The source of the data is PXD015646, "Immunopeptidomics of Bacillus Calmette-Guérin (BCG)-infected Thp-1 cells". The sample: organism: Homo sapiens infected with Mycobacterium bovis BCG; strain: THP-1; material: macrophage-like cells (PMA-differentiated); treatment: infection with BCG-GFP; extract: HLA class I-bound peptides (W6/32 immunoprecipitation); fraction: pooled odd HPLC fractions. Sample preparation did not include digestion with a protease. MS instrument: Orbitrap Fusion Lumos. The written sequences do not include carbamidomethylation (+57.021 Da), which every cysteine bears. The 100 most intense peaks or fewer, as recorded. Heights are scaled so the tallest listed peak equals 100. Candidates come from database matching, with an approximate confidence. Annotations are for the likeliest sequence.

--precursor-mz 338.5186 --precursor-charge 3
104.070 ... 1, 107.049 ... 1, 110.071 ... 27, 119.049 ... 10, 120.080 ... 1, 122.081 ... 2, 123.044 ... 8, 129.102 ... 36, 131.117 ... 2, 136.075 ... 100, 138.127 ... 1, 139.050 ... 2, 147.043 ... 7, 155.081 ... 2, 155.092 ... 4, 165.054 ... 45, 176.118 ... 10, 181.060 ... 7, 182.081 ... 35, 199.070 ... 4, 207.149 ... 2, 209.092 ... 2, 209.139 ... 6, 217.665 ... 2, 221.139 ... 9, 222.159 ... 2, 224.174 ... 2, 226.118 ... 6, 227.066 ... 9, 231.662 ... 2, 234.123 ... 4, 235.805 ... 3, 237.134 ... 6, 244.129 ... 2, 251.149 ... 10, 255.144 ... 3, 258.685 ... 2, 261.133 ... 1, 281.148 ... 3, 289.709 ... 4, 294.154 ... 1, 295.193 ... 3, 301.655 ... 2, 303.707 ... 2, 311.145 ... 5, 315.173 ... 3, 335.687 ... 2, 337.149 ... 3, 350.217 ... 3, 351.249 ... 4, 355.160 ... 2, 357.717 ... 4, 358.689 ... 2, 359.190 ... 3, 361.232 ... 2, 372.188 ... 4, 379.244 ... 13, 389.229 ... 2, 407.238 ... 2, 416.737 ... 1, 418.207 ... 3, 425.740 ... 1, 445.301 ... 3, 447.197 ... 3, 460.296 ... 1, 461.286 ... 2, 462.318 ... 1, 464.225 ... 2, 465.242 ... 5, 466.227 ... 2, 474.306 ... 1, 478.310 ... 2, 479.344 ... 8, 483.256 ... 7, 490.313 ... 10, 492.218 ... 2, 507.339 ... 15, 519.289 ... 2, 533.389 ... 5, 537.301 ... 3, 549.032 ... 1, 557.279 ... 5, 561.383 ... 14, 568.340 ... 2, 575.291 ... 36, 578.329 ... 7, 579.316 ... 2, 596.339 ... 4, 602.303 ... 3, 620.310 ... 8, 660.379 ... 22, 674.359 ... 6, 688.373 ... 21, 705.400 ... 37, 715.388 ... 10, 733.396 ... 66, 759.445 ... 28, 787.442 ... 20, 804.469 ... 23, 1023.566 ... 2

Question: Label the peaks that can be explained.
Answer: [(182.081, "y1"), (281.148, "y2"), (418.207, "y3"), (227.066, "b2"), (355.160, "b3"), (483.256, "b4"), (596.339, "b5"), (733.396, "b6"), (416.737, "b7++"), (465.242, "b4-H2O"), (466.227, "b4-NH3"), (578.329, "b5-H2O"), (579.316, "b5-NH3"), (715.388, "b6-H2O"), (358.689, "b6-NH3++"), (199.070, "a2"), (568.340, "a5"), (705.400, "a6"), (350.217, "int. IHV"), (379.244, "int. KIH"), (478.310, "int. KIHV"), (507.339, "int. KKIH"), (110.071, "Imm-H"), (136.075, "Imm-Y")]

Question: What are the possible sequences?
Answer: [Gln->pyro-Glu]-QDKKIHVY (confidence 0.99)